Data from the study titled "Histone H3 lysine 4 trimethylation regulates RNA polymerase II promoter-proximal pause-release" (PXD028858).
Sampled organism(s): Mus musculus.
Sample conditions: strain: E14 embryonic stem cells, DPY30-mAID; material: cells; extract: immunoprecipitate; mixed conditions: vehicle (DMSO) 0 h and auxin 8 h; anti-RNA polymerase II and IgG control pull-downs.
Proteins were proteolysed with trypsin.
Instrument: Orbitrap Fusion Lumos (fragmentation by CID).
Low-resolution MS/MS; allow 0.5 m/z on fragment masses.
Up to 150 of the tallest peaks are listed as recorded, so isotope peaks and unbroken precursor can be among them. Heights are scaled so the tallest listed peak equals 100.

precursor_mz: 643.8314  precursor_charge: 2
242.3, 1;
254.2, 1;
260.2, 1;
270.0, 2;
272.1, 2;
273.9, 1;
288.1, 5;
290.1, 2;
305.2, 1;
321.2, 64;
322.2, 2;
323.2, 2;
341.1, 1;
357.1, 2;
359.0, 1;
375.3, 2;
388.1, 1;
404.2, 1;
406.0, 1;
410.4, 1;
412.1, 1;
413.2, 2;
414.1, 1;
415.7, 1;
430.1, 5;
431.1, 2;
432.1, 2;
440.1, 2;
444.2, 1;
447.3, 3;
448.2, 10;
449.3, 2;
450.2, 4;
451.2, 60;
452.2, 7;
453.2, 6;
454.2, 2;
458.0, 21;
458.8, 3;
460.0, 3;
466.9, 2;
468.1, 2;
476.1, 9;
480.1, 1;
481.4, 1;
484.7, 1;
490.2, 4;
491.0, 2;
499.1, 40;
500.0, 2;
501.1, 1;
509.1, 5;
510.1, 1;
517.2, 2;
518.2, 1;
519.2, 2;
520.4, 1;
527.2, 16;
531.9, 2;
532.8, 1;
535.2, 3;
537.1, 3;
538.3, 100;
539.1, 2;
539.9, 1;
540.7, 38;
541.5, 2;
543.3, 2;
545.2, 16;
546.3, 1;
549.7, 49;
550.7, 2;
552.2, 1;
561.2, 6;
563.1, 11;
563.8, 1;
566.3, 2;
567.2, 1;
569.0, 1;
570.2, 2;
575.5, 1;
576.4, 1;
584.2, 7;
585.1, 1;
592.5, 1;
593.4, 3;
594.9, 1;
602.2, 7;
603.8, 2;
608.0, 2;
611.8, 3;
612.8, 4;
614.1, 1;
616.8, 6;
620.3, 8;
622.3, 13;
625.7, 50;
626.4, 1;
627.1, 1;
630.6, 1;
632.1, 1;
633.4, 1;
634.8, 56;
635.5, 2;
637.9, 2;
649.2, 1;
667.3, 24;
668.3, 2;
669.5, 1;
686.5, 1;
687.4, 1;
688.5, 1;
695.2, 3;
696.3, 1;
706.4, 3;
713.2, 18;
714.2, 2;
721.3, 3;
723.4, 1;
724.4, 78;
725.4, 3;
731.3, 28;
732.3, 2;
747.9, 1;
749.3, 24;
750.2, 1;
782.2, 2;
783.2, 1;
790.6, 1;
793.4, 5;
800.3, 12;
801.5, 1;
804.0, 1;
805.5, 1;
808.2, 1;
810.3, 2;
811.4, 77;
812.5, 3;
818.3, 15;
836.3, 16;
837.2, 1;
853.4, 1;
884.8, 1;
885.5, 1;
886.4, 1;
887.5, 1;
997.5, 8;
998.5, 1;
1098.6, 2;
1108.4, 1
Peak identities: b3-H2O = 272.1 | b3 = 290.1 | a4 = 448.2 | y1 = 451.2 | y1 M+1 = 452.2 | b4-H2O = 458.0 | b4 = 476.1 | y6^2 = 499.1 | a5 = 535.2 | y2 = 538.3 | y2 M+1 = 539.1 | b5-H2O = 545.2 | b5-H2O M+1 = 546.3 | y7^2 = 549.7 | b5 = 563.1 | y8^2 = 593.4 | b6-H2O = 602.2 | b6 = 620.3 | precursor-H2O^2 = 634.8 | y3 = 667.3 | y3 M+1 = 668.3 | y4-H2O = 706.4 | a7 = 721.3 | y4 = 724.4 | y4 M+1 = 725.4 | b7-H2O = 731.3 | b7-H2O M+1 = 732.3 | b7 = 749.3 | b7 M+1 = 750.2 | y5-H2O = 793.4 | y5 = 811.4 | y5 M+1 = 812.5 | b8-H2O = 818.3 | b8 = 836.3 | b8 M+1 = 837.2 | y6 = 997.5 | y6 M+1 = 998.5
Peptide: TSTWSGESK(tmtpro), 99%
Molecular formula: C49[13C]7H88N12[15N]2O20 | Share of listed intensity explained: 63% | Backbone bonds with an ion: 8 of 8 | From protein: Nucleolin (Ncl, P09405) | Measured neutral mass: 1285.648 Da